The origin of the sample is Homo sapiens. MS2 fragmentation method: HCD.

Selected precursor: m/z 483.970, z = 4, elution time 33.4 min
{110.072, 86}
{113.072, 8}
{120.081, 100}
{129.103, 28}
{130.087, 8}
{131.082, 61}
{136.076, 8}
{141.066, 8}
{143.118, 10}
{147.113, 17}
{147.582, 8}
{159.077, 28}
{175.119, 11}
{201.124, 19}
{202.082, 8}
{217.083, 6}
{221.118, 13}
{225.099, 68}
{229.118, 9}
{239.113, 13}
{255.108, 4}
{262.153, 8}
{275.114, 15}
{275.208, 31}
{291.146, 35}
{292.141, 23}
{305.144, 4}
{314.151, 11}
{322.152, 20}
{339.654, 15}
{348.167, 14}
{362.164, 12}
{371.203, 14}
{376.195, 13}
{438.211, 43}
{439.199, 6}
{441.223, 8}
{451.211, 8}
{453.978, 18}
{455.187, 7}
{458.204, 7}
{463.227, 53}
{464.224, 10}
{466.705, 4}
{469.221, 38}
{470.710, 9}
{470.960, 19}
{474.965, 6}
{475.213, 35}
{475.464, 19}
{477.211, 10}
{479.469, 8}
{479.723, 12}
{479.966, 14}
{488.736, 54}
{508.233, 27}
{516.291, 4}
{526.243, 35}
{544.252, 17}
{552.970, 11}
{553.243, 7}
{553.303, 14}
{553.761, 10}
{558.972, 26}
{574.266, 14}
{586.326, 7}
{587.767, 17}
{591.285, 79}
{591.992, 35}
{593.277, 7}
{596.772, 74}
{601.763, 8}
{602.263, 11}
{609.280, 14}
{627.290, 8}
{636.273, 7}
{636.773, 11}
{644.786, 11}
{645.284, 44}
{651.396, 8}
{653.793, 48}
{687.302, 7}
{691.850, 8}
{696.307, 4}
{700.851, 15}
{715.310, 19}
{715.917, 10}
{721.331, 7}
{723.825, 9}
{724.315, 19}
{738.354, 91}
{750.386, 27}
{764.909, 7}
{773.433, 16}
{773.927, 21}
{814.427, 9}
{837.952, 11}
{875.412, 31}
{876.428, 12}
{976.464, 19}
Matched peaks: 175.119 y1 +R; 262.153 y2 +S; 376.195 y3 +N; 463.227 y4 +S; 591.285 y5 +Q; 738.354 y6 +F; 875.412 y7 +H; 438.211 y7++; 976.464 y8 +T; 488.736 y8++; 596.772 y10++ +SE; 653.793 y11++ +N; 225.099 b2 +HS; 322.152 b3 +P; 469.221 b4 +F; 526.243 b5 +G; 627.290 b6 +T; 314.151 b6++; 574.266 y5-NH3; 721.331 y6-NH3; 544.252 y9-H2O++; 587.767 y10-H2O++; 644.786 y11-H2O++; 645.284 y11-NH3++; 723.825 y13-H2O++; 451.211 b4-H2O; 508.233 b5-H2O; 609.280 b6-H2O; 305.144 b6-H2O++; 362.164 b7-H2O++; 441.223 a4; 479.469 parent-H2O++++; 131.082 internal GT-CO; 141.066 internal GT-H2O; 159.077 internal GT; 202.082 internal NS; 217.083 internal SE; 239.113 internal TH; 455.187 internal SETH; 477.211 internal FQSN; 110.072 imm. H; 120.081 imm. F; 479.723 parent-H2O++++ 13C
Suggested sequence: HSPFGTNSETHFQSNSR 0.99
Mods: none
Formula: C81H117N27O29
Calculated mass: 1931.8511 Da
Protein match: Protein transport protein Sec16B (SEC16B, Q96JE7)
Protein positions: 166-182
Protein's organism: Homo sapiens
Order not fixed by the main ion series: H1-S2, S8-E9